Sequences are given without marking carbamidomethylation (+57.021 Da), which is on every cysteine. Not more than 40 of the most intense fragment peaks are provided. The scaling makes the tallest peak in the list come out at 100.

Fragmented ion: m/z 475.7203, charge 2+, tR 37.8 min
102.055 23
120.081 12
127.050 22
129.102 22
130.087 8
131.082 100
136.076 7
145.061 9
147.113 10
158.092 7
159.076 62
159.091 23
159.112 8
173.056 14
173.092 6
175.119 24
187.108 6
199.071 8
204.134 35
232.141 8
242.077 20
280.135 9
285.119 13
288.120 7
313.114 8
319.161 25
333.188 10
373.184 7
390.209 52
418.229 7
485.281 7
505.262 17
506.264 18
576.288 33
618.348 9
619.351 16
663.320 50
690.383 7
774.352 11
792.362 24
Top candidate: SAESWGTGR (confident)
PTMs: none
Mass error: +0.7 ppm
Share of listed intensity explained: 59%
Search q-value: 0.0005
Measured neutral mass: 949.426 Da
Residues whose order the peaks leave open: S1-A2
Annotated peaks: [(102.06, "immonium E"), (131.08, "a2"), (158.09, "y1-NH3"), (159.08, "b2"), (159.09, "immonium W"), (175.12, "y1"), (232.14, "y2"), (280.14, "y5-NH3++"), (288.12, "b3"), (333.19, "y3"), (373.18, "y4-NH3"), (390.21, "y4"), (576.29, "y5"), (663.32, "y6"), (774.35, "y7-H2O"), (792.36, "y7")]

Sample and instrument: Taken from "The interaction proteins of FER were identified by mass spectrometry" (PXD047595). Organism: Arabidopsis thaliana. For digestion, trypsin was used. Instrument: Q Exactive Plus, HCD.